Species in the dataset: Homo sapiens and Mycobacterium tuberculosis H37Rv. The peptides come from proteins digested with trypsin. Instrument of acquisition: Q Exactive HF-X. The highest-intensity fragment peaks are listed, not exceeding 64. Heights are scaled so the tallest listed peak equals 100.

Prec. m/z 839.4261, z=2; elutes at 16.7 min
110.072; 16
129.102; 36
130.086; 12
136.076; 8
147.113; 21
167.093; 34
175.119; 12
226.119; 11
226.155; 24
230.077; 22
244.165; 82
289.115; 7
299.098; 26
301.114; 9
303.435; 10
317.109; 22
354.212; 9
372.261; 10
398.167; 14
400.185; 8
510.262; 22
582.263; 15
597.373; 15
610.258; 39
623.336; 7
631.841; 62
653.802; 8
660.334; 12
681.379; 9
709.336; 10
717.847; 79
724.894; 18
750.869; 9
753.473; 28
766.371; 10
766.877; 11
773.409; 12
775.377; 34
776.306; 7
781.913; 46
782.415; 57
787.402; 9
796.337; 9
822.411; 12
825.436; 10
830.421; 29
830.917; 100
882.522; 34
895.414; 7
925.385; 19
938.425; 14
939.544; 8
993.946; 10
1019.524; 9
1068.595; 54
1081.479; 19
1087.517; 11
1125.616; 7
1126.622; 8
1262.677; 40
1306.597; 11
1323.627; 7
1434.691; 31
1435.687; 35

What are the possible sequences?
DNSVH(cam)WERPQKPK (confidence 0.90)

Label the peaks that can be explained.
y1 +K at 147.113 | y2 +P at 244.165 | y3 +K at 372.261 | y5 +PQ at 597.373 | y6 +R at 753.473 | y7 +E at 882.522 | y8 +W at 1068.595 | y9 +H(cam) at 1262.677 | y9²⁺ at 631.841 | y10²⁺ +V at 681.379 | y11²⁺ +S at 724.894 | y12²⁺ +N at 781.913 | b2 +DN at 230.077 | b3 +S at 317.109 | b5 +VH(cam) at 610.258 | b6 +W at 796.337 | b7 +E at 925.385 | b8 +R at 1081.479 | b10 +PQ at 1306.597 | b10²⁺ at 653.802 | b11 +K at 1434.691 | b11²⁺ at 717.847 | b12²⁺ +P at 766.371 | y1-H2O at 129.102 | y1-NH3 at 130.086 | y2-H2O at 226.155 | b3-H2O at 299.098 | b4-H2O at 398.167 | b11-NH3²⁺ at 709.336 | a3 at 289.115 | a5 at 582.263 | parent-H2O²⁺ at 830.421 | parent-NH3²⁺ at 830.917 | int(PQ) at 226.119 | int(PQK) at 354.212 | imm H at 110.072 | b12²⁺+i at 766.877 | y12²⁺+i at 782.415 | b11+i at 1435.687

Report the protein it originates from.
Alpha-2-macroglobulin (A2M, P01023, Homo sapiens), residues 1178 to 1190.